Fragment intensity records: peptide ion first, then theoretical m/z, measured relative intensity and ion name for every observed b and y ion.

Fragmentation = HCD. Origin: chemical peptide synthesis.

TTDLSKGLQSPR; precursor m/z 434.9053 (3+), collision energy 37
203.103 (int. 10) b_2
272.172 (int. 12) y_2
318.130 (int. 2) b_3
329.188 (int. 1) y_6++
359.204 (int. 18) y_3
393.235 (int. 16) y_7++
436.751 (int. 14) y_8++
487.262 (int. 23) y_4
493.293 (int. 6) y_9++
550.807 (int. 6) y_10++
600.346 (int. 14) y_5
657.368 (int. 100) y_6
785.463 (int. 18) y_7
872.495 (int. 27) y_8
985.579 (int. 2) y_9

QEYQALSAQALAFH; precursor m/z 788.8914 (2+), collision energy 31
156.077 (int. 100) y_1
258.108 (int. 60) b_2
303.145 (int. 61) y_2
374.182 (int. 58) y_3
421.172 (int. 58) b_3
479.261 (int. 2) y_9++
487.266 (int. 28) y_4
549.230 (int. 8) b_4
558.303 (int. 27) y_5
620.267 (int. 11) b_5
686.362 (int. 16) y_6
733.352 (int. 4) b_6
757.399 (int. 27) y_7
820.384 (int. 2) b_7
844.431 (int. 82) y_8
957.515 (int. 46) y_9
1028.552 (int. 53) y_10
1090.516 (int. 2) b_10
1156.611 (int. 11) y_11
1319.674 (int. 21) y_12
1448.717 (int. 2) y_13

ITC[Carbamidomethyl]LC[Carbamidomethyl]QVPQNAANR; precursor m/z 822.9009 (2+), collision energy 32
175.119 (int. 3) y_1
215.139 (int. 3) b_2
289.162 (int. 3) y_2
360.199 (int. 4) y_3
375.170 (int. 9) b_3
431.236 (int. 4) y_4
488.254 (int. 3) b_4
545.279 (int. 3) y_5
648.284 (int. 1) b_5
673.338 (int. 2) y_6
770.390 (int. 100) y_7
776.343 (int. 3) b_6
869.459 (int. 16) y_8
875.411 (int. 2) b_7
997.517 (int. 12) y_9
1157.548 (int. 22) y_10
1270.632 (int. 7) y_11
1430.663 (int. 3) y_12

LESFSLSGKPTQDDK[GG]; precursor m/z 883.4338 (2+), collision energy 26
243.134 (int. 37) b_2
261.156 (int. 42) y_1
330.166 (int. 30) b_3
376.183 (int. 31) y_2
477.234 (int. 6) b_4
491.210 (int. 20) y_3
564.266 (int. 12) b_5
619.268 (int. 4) y_4
645.320 (int. 5) y_11++
677.350 (int. 6) b_6
718.854 (int. 12) y_12++
753.360 (int. 8) b_14++
762.370 (int. 43) y_13++
764.383 (int. 8) b_7
817.369 (int. 100) y_6
821.404 (int. 6) b_8
826.892 (int. 54) y_14++
945.464 (int. 16) y_7
949.499 (int. 24) b_9
1002.485 (int. 56) y_8
1089.517 (int. 97) y_9
1147.599 (int. 7) b_11
1202.601 (int. 32) y_10
1275.658 (int. 14) b_12
1289.633 (int. 43) y_11
1390.685 (int. 16) b_13
1505.712 (int. 19) b_14
1523.734 (int. 15) y_13

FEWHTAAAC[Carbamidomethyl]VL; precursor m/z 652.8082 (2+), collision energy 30
132.102 (int. 24) y_1
231.170 (int. 56) y_2
277.118 (int. 20) b_2
386.674 (int. 5) b_6++
391.201 (int. 12) y_3
422.193 (int. 18) b_7++
457.711 (int. 29) b_8++
537.727 (int. 14) b_9++
600.257 (int. 13) b_4
701.304 (int. 20) b_5
772.341 (int. 30) b_6
843.378 (int. 61) b_7
914.416 (int. 100) b_8
1074.446 (int. 81) b_9
1173.515 (int. 8) b_10

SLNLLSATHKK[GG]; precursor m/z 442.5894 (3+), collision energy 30
201.123 (int. 41) b_2
261.156 (int. 7) y_1
263.658 (int. 5) y_3++
314.182 (int. 5) y_4++
315.166 (int. 14) b_3
349.701 (int. 8) y_5++
389.251 (int. 22) y_2
393.217 (int. 37) y_6++
428.250 (int. 6) b_4
449.759 (int. 39) y_7++
506.301 (int. 17) y_8++
526.310 (int. 23) y_3
563.322 (int. 49) y_9++
627.357 (int. 27) y_4
628.366 (int. 6) b_6
698.394 (int. 23) y_5
699.404 (int. 11) b_7
785.426 (int. 100) y_6
898.510 (int. 54) y_7

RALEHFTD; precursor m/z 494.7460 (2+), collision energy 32
134.045 (int. 2) y_1
235.092 (int. 19) y_2
304.169 (int. 88) b_5++
341.230 (int. 4) b_3
377.703 (int. 20) b_6++
382.161 (int. 3) y_3
428.227 (int. 22) b_7++
470.272 (int. 65) b_4
519.220 (int. 2) y_4
607.331 (int. 100) b_5
754.399 (int. 9) b_6

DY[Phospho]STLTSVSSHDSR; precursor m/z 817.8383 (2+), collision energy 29
175.119 (int. 4) y_1
262.151 (int. 41) y_2
359.064 (int. 43) b_2
377.178 (int. 11) y_3
437.704 (int. 1) y_8++
446.096 (int. 20) b_3
488.228 (int. 4) y_9++
514.237 (int. 10) y_4
544.770 (int. 4) y_10++
547.144 (int. 14) b_4
595.294 (int. 4) y_11++
601.269 (int. 18) y_5
638.810 (int. 11) y_12++
660.228 (int. 8) b_5
688.301 (int. 70) y_6
760.325 (int. 7) y_13++
761.275 (int. 7) b_6
787.369 (int. 25) y_7
848.307 (int. 1) b_7
874.401 (int. 71) y_8
975.449 (int. 100) y_9
1088.533 (int. 27) y_10
1189.581 (int. 11) y_11
1276.613 (int. 9) y_12
1373.526 (int. 5) b_12

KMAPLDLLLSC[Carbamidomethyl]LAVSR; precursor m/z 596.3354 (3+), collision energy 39
175.119 (int. 20) y_1
260.143 (int. 2) b_2
262.151 (int. 15) y_2
328.675 (int. 2) b_6++
331.180 (int. 11) b_3
361.219 (int. 20) y_3
385.217 (int. 3) b_7++
428.233 (int. 1) b_4
432.257 (int. 50) y_4
441.760 (int. 2) b_8++
541.317 (int. 7) b_5
545.341 (int. 39) y_5
656.344 (int. 50) b_6
705.371 (int. 40) y_6
769.428 (int. 55) b_7
792.403 (int. 100) y_7
882.512 (int. 33) b_8
905.487 (int. 45) y_8
995.596 (int. 4) b_9
1018.571 (int. 6) y_9

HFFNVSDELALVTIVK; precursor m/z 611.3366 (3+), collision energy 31
147.113 (int. 13) y_1
246.181 (int. 17) y_2
273.627 (int. 3) b_4++
285.135 (int. 21) b_2
323.161 (int. 8) b_5++
336.736 (int. 2) y_6++
359.265 (int. 13) y_3
366.677 (int. 5) b_6++
432.203 (int. 12) b_3
460.313 (int. 34) y_4
488.712 (int. 11) b_8++
545.254 (int. 9) b_9++
546.246 (int. 52) b_4
559.381 (int. 45) y_5
580.772 (int. 8) b_10++
645.314 (int. 52) b_5
672.465 (int. 71) y_6
732.346 (int. 17) b_6
737.372 (int. 1) b_13++
743.503 (int. 98) y_7
847.373 (int. 43) b_7
856.587 (int. 25) y_8
976.416 (int. 100) b_8
985.629 (int. 7) y_9
1089.500 (int. 11) b_9
1100.656 (int. 10) y_10
1160.537 (int. 15) b_10
1187.688 (int. 4) y_11
1273.621 (int. 3) b_11

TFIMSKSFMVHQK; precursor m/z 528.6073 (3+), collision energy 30
147.113 (int. 21) y_1
249.123 (int. 61) b_2
275.171 (int. 11) y_2
321.673 (int. 2) y_5++
362.207 (int. 6) b_3
395.207 (int. 2) y_6++
412.230 (int. 24) y_3
471.741 (int. 11) b_8++
493.248 (int. 2) b_4
502.771 (int. 10) y_8++
511.299 (int. 14) y_4
546.287 (int. 37) y_9++
611.807 (int. 72) y_10++
642.339 (int. 20) y_5
668.349 (int. 100) y_11++
741.883 (int. 14) y_12++
789.408 (int. 14) y_6
876.440 (int. 41) y_7
1091.567 (int. 21) y_9
1222.607 (int. 2) y_10

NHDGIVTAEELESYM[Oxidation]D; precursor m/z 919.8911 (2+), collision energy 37
252.109 (int. 45) b_2
281.080 (int. 100) y_2
367.136 (int. 19) b_3
424.158 (int. 33) b_4
444.144 (int. 14) y_3
533.744 (int. 5) b_10++
537.242 (int. 46) b_5
636.310 (int. 35) b_6
737.358 (int. 9) b_7
808.395 (int. 17) b_8
937.437 (int. 22) b_9
1066.480 (int. 31) b_10
1179.564 (int. 8) b_11